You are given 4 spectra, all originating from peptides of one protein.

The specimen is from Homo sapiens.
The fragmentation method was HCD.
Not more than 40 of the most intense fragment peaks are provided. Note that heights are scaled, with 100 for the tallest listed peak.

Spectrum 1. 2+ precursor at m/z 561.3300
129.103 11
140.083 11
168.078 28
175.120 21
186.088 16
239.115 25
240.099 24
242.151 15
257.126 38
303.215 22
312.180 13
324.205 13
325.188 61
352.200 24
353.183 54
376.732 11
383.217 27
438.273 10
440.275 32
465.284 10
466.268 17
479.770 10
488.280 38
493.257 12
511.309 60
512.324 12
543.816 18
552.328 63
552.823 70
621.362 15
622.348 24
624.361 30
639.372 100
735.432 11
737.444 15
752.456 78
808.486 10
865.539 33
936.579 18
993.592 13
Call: QGALLQAHRK
Est. probability: 90%
Fragment matches:
639.372,y5
752.456,y6
552.823,precursor-NH3^2
552.328,precursor-H2O^2
511.309,y4
353.183,b4-NH3
488.280,b9^2
257.126,b3
865.539,y7
440.275,y3
168.078,b2-H2O
239.115,b3-H2O
240.099,b3-NH3
352.200,b4-H2O
622.348,y5-NH3
303.215,y2
936.579,y8
466.268,b5-NH3
186.088,b2
242.151,LQ internal
993.592,y9
129.103,y1-H2O
735.432,y6-NH3
376.732,y6^2
479.770,b9-NH3^2
465.284,b5-H2O

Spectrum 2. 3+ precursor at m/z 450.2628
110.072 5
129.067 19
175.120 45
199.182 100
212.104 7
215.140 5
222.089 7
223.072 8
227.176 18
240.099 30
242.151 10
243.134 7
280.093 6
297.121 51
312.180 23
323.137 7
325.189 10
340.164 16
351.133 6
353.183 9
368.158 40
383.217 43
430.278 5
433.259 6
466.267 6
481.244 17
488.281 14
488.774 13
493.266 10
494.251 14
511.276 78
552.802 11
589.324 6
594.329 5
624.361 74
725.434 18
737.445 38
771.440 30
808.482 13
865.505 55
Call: LIEQGALLQAHR
Est. probability: 99%
Fragment matches:
199.182,a2
511.276,y4
624.361,y5
865.505,y8
175.120,y1
383.217,y3
737.445,y6
312.180,y2
129.067,GA internal
227.176,b2
494.251,y4-NH3
808.482,y7
488.774,y9-NH3^2
552.802,y10-H2O^2
493.266,y4-H2O
242.151,LQ internal
243.134,IE internal
433.259,y8^2
466.267,b4-H2O
215.140,IE-CO internal
110.072,immonium H
594.329,b6-H2O

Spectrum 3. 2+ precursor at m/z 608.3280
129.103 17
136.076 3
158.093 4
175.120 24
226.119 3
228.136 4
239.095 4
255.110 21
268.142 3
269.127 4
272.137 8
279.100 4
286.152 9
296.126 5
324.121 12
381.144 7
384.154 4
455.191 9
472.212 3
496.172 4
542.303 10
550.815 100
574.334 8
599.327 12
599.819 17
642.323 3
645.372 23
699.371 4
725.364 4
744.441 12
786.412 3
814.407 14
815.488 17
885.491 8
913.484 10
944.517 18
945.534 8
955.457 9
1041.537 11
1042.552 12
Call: DREAVATAVQR
Est. probability: 99%
Fragment matches:
550.815,y10^2
175.120,y1
645.372,y6
255.110,b2-NH3
944.517,y9
599.819,precursor-NH3^2
814.407,b8
744.441,y7
599.327,precursor-H2O^2
1041.537,b10
542.303,y10-NH3^2
913.484,b9
286.152,y2-NH3
455.191,b4-NH3
272.137,b2
574.334,y5
384.154,b3-NH3
228.136,VQ internal
725.364,b7-H2O
158.093,y1-NH3
786.412,a8
642.323,b6

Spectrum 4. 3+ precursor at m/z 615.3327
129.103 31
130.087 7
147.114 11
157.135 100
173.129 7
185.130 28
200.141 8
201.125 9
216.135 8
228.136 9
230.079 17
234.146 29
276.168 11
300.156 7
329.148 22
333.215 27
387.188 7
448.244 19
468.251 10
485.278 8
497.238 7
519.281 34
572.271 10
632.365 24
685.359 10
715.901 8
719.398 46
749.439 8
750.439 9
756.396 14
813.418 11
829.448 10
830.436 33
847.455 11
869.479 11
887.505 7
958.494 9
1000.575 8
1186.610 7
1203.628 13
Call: ALNDVKDIQQSLADVSK
Est. probability: 99%
Fragment matches:
157.135,a2
719.398,y7
519.281,y5
830.436,y15^2
129.103,y1-H2O
234.146,y2
185.130,b2
333.215,y3
632.365,y6
329.148,NDV internal
448.244,y4
230.079,ND internal
756.396,b7
1203.628,y11
847.455,y8
147.114,y1
869.479,b8
829.448,y8-H2O
201.125,SL internal
228.136,LN internal
958.494,y9-NH3
485.278,KDIQ internal
715.901,y13^2
216.135,y2-H2O
200.141,LN-CO internal
300.156,LAD internal
173.129,SL-CO internal
1186.610,y11-NH3
130.087,y1-NH3
387.188,SLAD internal

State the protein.
Exocyst complex component 3 (EXOC3, O60645).

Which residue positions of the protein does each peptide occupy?
DREAVATAVQR (5-15), ALNDVKDIQQSLADVSK (68-84), LIEQGALLQAHR (132-143), QGALLQAHRK (135-144).

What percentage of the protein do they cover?
That is 41 of 745 residues, so 6%.